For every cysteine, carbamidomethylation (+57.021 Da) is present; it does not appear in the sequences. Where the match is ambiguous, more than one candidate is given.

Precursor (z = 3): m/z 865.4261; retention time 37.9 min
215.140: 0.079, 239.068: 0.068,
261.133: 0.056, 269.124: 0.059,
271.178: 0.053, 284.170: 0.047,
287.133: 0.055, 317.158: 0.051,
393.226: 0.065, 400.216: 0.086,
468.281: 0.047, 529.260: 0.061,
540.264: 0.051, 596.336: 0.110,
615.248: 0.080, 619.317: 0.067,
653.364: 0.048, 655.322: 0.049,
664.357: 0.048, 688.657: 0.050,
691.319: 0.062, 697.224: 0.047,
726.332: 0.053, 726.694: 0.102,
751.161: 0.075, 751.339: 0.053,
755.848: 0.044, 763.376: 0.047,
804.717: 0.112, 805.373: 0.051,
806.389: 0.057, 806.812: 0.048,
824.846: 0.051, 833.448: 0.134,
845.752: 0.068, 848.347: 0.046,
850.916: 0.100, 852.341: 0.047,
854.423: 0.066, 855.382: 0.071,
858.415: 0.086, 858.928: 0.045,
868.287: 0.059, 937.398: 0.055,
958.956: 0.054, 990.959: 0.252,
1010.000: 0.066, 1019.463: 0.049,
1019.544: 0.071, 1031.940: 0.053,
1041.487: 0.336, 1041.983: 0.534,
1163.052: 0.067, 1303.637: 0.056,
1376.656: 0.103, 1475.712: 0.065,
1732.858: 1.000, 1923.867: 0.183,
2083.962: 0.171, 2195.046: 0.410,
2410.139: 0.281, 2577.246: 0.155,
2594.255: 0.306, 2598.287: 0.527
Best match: LASQLTGWQIDIM[Oxidation]TESQESERR, good, 90%
Monoisotopic mass: 2593.2442 Da
Intensity explained: 37%
Backbone bonds with an ion: 7 of 21
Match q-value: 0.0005
Protein match: Transcription termination/antitermination protein NusA (nusA, A0A0H3C3M7)
Location: 336-357
Taxon: Caulobacter vibrioides
Observed mass: 2593.256 Da
Order not shown by the fragments: L1-A2, S3-Q4, W8-Q9, I10-D11, I12-R22
Fragment matches: {"691.32": "y11++", "805.37": "y13++", "1923.87": "y15", "990.96": "y16++", "1041.49": "y17++", "2195.05": "y18", "2410.14": "y20", "400.22": "b4", "958.96": "y16-CH4SO++", "596.34": "b6-H2O", "653.36": "b7-H2O", "2594.26": "parent", "269.12": "int(ASQ-H2O)", "287.13": "int(ASQ)", "1041.98": "y17++ M+1"}

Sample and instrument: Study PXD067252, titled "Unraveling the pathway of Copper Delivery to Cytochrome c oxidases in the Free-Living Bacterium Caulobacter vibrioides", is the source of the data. Species of origin: Caulobacter vibrioides NA1000. Cleavage enzyme: trypsin. The data come from timsTOF Pro.